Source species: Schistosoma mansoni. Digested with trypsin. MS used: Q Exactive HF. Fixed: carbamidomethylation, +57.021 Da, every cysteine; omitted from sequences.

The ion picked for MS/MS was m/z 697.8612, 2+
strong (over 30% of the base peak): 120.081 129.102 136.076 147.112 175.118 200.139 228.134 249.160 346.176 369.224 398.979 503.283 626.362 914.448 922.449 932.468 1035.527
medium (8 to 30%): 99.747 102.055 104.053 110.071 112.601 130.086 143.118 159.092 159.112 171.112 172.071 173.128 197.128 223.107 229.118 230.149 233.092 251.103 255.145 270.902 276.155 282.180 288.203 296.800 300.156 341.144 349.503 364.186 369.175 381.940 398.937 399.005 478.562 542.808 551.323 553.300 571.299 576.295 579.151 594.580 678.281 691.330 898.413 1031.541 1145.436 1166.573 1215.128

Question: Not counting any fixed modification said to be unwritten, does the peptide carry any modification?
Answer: The answer is no.

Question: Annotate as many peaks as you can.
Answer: 147.11 (y1 +K); 276.16 (y2 +E); 576.30 (y5 +SVN); 691.33 (y6 +D); 932.47 (y8 +QL); 1031.54 (y9 +V); 251.10 (b2 +YS); 364.19 (b3 +L); 129.10 (y1-H2O); 130.09 (y1-NH3); 914.45 (y8-H2O); 233.09 (b2-H2O); 346.18 (b3-H2O); 223.11 (a2); 102.06 (immonium E); 136.08 (immonium Y)

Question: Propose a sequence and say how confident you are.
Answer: YSLVQLDSVNEK
P(correct): 0.99

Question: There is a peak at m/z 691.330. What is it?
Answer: What appears at m/z 691.330 is y6, namely the last 6 residues (DSVNEK), charge 1+.

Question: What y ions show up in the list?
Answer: y1, y2, y5, y6, y8 and y9.

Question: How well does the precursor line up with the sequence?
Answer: Theoretical m/z = 697.8617, thus error = -0.8 ppm.